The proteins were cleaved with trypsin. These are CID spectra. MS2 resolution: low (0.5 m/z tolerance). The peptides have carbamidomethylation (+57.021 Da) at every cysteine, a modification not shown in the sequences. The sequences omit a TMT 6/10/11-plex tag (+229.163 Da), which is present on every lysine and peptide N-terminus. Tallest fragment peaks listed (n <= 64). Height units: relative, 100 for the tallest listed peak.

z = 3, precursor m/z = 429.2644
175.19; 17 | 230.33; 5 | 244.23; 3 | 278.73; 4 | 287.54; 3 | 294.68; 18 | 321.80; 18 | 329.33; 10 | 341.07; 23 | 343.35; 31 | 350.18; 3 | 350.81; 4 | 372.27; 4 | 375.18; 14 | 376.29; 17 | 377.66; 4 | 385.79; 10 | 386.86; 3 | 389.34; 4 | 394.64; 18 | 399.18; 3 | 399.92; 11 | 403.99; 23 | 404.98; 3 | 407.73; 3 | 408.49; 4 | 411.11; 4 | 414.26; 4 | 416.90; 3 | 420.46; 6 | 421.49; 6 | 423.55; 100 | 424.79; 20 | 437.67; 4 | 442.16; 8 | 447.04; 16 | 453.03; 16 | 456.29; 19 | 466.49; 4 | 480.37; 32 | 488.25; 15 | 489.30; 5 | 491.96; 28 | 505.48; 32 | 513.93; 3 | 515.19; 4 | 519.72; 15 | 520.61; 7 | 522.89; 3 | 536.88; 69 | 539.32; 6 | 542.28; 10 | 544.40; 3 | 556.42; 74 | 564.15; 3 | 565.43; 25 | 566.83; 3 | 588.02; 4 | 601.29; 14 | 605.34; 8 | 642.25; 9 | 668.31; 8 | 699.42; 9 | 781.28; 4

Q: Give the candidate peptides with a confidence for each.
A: RGLEILAER
Assignment confidence: 99%

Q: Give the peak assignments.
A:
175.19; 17 [y1] | 230.33; 5 [n/a] | 244.23; 3 [n/a] | 278.73; 4 [n/a] | 287.54; 3 [n/a] | 294.68; 18 [n/a] | 321.80; 18 [n/a] | 329.33; 10 [n/a] | 341.07; 23 [n/a] | 343.35; 31 [b4^2] | 350.18; 3 [n/a] | 350.81; 4 [n/a] | 372.27; 4 [n/a] | 375.18; 14 [y3] | 376.29; 17 [n/a] | 377.66; 4 [n/a] | 385.79; 10 [n/a] | 386.86; 3 [n/a] | 389.34; 4 [n/a] | 394.64; 18 [n/a] | 399.18; 3 [n/a] | 399.92; 11 [b5^2] | 403.99; 23 [n/a] | 404.98; 3 [n/a] | 407.73; 3 [n/a] | 408.49; 4 [n/a] | 411.11; 4 [n/a] | 414.26; 4 [n/a] | 416.90; 3 [n/a] | 420.46; 6 [n/a] | 421.49; 6 [n/a] | 423.55; 100 [precursor-H2O^3] | 424.79; 20 [n/a] | 437.67; 4 [n/a] | 442.16; 8 [n/a] | 447.04; 16 [n/a] | 453.03; 16 [n/a] | 456.29; 19 [b6^2] | 466.49; 4 [n/a] | 480.37; 32 [n/a] | 488.25; 15 [y4] | 489.30; 5 [y4 13C] | 491.96; 28 [b7^2] | 505.48; 32 [n/a] | 513.93; 3 [n/a] | 515.19; 4 [n/a] | 519.72; 15 [n/a] | 520.61; 7 [n/a] | 522.89; 3 [n/a] | 536.88; 69 [n/a] | 539.32; 6 [b3-NH3] | 542.28; 10 [n/a] | 544.40; 3 [n/a] | 556.42; 74 [b3 or b8^2] | 564.15; 3 [n/a] | 565.43; 25 [n/a] | 566.83; 3 [n/a] | 588.02; 4 [n/a] | 601.29; 14 [y5] | 605.34; 8 [n/a] | 642.25; 9 [n/a] | 668.31; 8 [n/a] | 699.42; 9 [n/a] | 781.28; 4 [n/a]

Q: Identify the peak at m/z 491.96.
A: The ion b7^2 accounts for m/z 491.96: the first 7 residues (RGLEILA), charge 2+.

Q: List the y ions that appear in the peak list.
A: y1, y3, y4 and y5.

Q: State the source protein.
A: NEDD8 ultimate buster 1 (Nub1, P54729), residues 192 to 200.

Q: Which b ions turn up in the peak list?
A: b4, b5, b6 and b7.